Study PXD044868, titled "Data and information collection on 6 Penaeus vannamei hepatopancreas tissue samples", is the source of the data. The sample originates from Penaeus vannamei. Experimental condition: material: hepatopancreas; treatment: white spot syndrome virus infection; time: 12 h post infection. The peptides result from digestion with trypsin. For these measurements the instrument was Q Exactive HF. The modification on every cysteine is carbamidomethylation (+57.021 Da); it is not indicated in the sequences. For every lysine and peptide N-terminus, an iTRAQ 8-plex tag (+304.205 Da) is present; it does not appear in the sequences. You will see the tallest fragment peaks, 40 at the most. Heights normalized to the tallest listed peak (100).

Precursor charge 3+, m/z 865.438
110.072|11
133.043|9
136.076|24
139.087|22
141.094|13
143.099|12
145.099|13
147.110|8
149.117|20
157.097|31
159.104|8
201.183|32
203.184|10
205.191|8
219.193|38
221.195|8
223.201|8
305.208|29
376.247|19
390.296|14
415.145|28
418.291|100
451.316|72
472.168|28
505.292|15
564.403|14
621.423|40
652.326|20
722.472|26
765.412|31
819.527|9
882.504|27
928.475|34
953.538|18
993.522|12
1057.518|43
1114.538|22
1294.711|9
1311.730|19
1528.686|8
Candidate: AEM[+15.9949]LYEGPSDDLACTGIK
Est. probability: 0.99
Elemental formula: C97[13C]14H180N26[15N]2O38S2; Calculated mass: 2593.2865 Da; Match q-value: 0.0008; Neutral mass: 2593.292 Da; Residues the ladder does not order: P8-D11
Ion assignments: 451.316 is y1, 564.403 is y2, 621.423 is y3, 722.472 is y4, 882.504 is y5, 953.538 is y6, 376.247 is b1, 505.292 is b2, 652.326 is b3, 765.412 is b4, 928.475 is b5, 1057.518 is b6, 1114.538 is b7, 1528.686 is b11, 993.522 is b6-CH4SO, 415.145 is int. PSDD, 133.043 is immonium C(cam), 136.076 is immonium Y